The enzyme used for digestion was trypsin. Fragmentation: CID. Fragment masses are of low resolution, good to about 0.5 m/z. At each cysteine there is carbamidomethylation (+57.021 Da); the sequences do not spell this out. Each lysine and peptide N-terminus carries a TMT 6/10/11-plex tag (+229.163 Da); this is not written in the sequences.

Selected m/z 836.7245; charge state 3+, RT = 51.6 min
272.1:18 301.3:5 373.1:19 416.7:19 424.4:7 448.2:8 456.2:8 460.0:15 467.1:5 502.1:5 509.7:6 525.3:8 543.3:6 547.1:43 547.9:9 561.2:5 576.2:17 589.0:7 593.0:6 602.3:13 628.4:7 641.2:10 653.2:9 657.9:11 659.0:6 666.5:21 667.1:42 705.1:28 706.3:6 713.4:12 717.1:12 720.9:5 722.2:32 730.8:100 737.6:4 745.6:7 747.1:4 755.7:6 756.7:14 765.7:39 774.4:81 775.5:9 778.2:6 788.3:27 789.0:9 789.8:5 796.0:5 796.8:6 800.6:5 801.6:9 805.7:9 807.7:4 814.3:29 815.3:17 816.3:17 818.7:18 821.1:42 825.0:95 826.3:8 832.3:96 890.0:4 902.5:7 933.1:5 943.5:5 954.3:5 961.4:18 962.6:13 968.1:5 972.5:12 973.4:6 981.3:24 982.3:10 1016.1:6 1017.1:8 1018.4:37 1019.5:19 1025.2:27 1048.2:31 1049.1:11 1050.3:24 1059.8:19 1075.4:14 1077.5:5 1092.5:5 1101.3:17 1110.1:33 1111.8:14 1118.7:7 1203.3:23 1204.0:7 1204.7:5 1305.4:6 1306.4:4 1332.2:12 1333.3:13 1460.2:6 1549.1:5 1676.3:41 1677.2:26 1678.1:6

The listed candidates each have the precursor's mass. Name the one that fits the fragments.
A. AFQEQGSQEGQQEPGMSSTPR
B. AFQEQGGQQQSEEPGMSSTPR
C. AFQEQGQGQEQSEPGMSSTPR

Select C (AFQEQGQGQEQSEPGMSSTPR). Matching b and y ions: 14 for A, 20 for B and 25 for C.

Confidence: 99%
Fragment ions:
y2	272.1
y3	373.1
y8++	416.7
b2	448.2
y4	460.0
y5	547.1
y5 iso1	547.9
b3	576.2
b9++	602.3
y12++	653.2
b10-H2O++	657.9
b10++	667.1
b4	705.1
b4 iso1	706.3
y13++ or y7-H2O	717.1
b11++	730.8
y14++	745.6
b12++	774.4
y8-H2O	814.3
y8-H2O iso1	815.3
y8	832.3
y17++	902.5
y9	961.4
b16-H2O++	972.5
b16++	981.3
b7	1018.4
b7 iso1	1019.5
b17++	1025.2
y10	1048.2
y10 iso1	1049.1
b8	1075.4
b19-H2O++	1110.1
b19++	1118.7
b9	1203.3
y12	1305.4
y12 iso1	1306.4